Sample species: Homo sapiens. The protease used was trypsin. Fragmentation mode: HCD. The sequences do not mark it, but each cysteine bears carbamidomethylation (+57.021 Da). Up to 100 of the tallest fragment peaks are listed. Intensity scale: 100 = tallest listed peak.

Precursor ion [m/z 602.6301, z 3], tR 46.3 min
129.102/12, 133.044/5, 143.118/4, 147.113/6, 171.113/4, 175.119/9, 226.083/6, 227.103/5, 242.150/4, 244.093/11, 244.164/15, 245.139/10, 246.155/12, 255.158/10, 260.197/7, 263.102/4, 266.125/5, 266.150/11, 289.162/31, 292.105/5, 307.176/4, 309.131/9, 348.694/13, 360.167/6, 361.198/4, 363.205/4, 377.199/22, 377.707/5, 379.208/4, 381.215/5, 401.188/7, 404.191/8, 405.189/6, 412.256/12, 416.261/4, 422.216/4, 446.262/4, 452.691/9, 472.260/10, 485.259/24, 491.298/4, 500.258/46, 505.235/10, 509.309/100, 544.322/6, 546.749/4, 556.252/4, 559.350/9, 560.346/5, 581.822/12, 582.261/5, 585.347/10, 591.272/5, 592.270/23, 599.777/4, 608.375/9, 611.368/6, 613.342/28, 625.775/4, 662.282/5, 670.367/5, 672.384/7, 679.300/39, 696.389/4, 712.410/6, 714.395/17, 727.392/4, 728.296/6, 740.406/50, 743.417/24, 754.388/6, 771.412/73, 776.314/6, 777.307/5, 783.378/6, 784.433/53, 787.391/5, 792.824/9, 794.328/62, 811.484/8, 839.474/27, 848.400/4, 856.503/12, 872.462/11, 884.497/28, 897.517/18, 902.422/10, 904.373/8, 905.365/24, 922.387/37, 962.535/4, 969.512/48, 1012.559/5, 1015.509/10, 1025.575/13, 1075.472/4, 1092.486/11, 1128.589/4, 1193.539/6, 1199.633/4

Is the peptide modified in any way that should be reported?
Yes, as follows: carbamylation on the N-terminus.

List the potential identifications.
(+43.01)-RSNVLTGLQDSSTDNR
Chance of being right: 0.99

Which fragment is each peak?
internal GL-CO at 143.12, internal GL at 171.11, y1 at 175.12, internal LQ at 242.15, internal QD at 244.09, y2 at 289.16, b5++ at 307.18, b6-H2O++ at 348.69, b7-H2O++ at 377.20, b3 at 401.19, y3 at 404.19, y8-H2O++ at 452.69, a4 at 472.26, b4 at 500.26, y4 at 505.24, y10++ at 546.75, a5 at 585.35, y5 at 592.27, b5 at 613.34, y6-NH3 at 662.28, y6 at 679.30, b6-H2O at 696.39, b6 at 714.40, a7 at 743.42, b7-NH3 at 754.39, b7 at 771.41, y7-H2O at 776.31, y7-NH3 at 777.31, y7 at 794.33, a8 at 856.50, b8 at 884.50, y8-H2O at 904.37, y8-NH3 at 905.37, y8 at 922.39, b9 at 1012.56, y10-NH3 at 1075.47, y10 at 1092.49, y11 at 1193.54

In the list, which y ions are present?
y1, y2, y3, y4, y5, y6, y7, y8, y10 and y11.

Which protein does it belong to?
E3 SUMO-protein ligase CBX4 (CBX4, O00257), residues 89 to 104.